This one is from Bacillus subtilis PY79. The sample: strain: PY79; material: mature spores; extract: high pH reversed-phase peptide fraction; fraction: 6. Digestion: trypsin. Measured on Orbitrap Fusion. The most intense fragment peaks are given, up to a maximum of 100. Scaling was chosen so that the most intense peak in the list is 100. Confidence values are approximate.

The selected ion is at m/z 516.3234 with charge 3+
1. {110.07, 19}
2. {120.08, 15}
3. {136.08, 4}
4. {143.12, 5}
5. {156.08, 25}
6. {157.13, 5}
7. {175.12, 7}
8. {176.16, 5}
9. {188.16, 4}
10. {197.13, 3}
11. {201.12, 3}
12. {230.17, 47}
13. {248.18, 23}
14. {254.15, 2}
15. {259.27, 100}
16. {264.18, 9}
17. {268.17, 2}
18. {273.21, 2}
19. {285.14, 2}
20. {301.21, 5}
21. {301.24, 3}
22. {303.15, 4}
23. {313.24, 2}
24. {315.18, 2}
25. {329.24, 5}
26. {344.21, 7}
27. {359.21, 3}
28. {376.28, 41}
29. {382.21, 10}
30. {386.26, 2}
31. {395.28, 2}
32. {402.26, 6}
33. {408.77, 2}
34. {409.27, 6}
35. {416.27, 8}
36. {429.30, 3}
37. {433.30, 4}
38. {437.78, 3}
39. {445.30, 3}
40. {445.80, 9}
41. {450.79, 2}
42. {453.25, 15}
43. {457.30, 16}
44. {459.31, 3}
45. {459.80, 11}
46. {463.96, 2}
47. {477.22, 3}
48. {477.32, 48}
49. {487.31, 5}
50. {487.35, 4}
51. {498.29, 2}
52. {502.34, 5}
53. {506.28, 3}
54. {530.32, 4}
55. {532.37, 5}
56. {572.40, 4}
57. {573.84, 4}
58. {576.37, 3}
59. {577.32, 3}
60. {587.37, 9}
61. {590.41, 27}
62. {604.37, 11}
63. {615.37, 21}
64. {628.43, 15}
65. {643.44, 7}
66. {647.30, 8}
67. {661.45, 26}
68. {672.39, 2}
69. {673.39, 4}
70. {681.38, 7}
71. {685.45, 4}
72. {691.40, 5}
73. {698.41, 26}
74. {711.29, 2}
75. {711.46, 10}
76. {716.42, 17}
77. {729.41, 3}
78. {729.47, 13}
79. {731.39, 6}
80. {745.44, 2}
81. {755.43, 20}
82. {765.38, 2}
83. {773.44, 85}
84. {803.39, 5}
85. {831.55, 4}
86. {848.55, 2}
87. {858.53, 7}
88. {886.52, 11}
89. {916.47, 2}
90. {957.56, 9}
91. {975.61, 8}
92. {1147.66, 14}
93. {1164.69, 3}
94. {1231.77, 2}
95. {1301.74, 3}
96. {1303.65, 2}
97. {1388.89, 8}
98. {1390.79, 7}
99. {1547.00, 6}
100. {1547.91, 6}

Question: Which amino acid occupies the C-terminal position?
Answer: Lysine, K.

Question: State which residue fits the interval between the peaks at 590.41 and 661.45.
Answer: They sit 71.04 apart, and that matches alanine (A) (residue mass 71.04).

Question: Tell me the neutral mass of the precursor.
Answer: The expression (m/z − 1.00728) × 3 evaluates to 1545.948 Da.

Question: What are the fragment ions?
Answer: 376.28 (y1 +K(tmt)) | 477.32 (y2 +T) | 590.41 (y3 +L) | 661.45 (y4 +A) | 831.55 (y6 +GI) | 301.21 (b1 +(tmt)-A) | 402.26 (b2 +T) | 615.37 (b4 +NV) | 716.42 (b5 +T) | 773.44 (b6 +G) | 886.52 (b7 +I) | 957.56 (b8 +A) | 459.31 (y2-H2O) | 572.40 (y3-H2O) | 643.44 (y4-H2O) | 498.29 (b3-H2O) | 698.41 (b5-H2O) | 755.43 (b6-H2O) | 273.21 (a1) | 587.37 (a4) | 745.44 (a6) | 858.53 (a7) | 230.17 (intact tag)

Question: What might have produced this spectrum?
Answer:
- (tmt)-ATNVTGIALTK(tmt) [confident]